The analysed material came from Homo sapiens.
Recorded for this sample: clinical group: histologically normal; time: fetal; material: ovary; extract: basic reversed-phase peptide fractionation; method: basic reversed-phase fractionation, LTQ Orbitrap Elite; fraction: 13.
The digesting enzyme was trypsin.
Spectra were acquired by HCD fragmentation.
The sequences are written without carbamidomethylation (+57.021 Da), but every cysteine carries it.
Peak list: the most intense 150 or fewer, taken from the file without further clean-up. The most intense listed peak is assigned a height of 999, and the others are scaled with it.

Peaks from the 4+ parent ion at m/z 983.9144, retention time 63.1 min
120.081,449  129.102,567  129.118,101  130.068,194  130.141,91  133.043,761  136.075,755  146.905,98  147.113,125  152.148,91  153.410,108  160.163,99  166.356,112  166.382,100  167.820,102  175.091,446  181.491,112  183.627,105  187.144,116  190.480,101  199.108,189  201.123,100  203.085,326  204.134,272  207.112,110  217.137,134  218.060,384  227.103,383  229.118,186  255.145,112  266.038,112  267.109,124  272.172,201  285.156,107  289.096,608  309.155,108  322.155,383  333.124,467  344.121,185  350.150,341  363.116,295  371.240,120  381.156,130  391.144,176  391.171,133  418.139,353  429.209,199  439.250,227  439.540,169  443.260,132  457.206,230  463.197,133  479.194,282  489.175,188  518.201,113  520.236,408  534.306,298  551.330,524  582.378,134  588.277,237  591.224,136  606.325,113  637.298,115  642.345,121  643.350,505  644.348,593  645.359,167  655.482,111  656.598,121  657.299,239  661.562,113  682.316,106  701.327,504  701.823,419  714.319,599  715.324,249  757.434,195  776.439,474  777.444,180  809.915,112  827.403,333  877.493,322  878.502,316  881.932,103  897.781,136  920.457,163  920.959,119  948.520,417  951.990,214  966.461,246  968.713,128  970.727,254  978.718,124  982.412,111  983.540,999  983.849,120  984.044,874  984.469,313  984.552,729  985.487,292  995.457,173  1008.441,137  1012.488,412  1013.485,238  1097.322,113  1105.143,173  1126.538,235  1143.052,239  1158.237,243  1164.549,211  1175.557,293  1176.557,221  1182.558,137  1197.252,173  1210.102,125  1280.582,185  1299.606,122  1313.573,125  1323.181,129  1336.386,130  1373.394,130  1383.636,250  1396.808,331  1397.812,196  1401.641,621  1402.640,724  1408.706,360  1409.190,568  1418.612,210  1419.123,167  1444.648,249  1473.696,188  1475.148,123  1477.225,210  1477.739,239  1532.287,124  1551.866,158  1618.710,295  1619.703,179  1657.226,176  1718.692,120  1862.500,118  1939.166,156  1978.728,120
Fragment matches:
m/z 147.113: y1 +K
m/z 204.134: y2 +G
m/z 520.236: y5 +NSD
m/z 657.299: y6 +H
m/z 714.319: y7 +G
m/z 827.403: y8 +L
m/z 1012.488: y10 +GQ
m/z 1175.557: y11 +Y
m/z 588.277: y11^2+
m/z 1401.641: y13 +PE
m/z 701.327: y13^2+
m/z 1618.710: y15 +GC
m/z 1008.441: y18^2+ +YSF
m/z 203.085: b2 +MA
m/z 363.116: b3 +C
m/z 129.102: y1-18
m/z 995.457: y10-17
m/z 1383.636: y13-18
m/z 175.091: a2
m/z 285.156: int. GNL
m/z 289.096: int. ACG
m/z 418.139: int. CGAE
m/z 120.081: Imm-F
m/z 133.043: Imm-C(cam)
m/z 136.075: Imm-Y
m/z 701.823: y13^2+ isotope
m/z 715.324: y7 isotope
m/z 1013.485: y10 isotope
m/z 1176.557: y11 isotope
m/z 1402.640: y13 isotope
m/z 1619.703: y15 isotope
Candidate sequences:
#1 MACGAEFSMIMDCKGNLYSFGCPEYGQLGHNSDGK isolated at M+1 - probable, 90%
Formula: C165H247N45O55S6
Monoisotopic mass: 3930.6238 Da
Intensity explained: 33%
Bond coverage: 13 of 34
Source protein: Protein RCC2 (RCC2, Q9P258)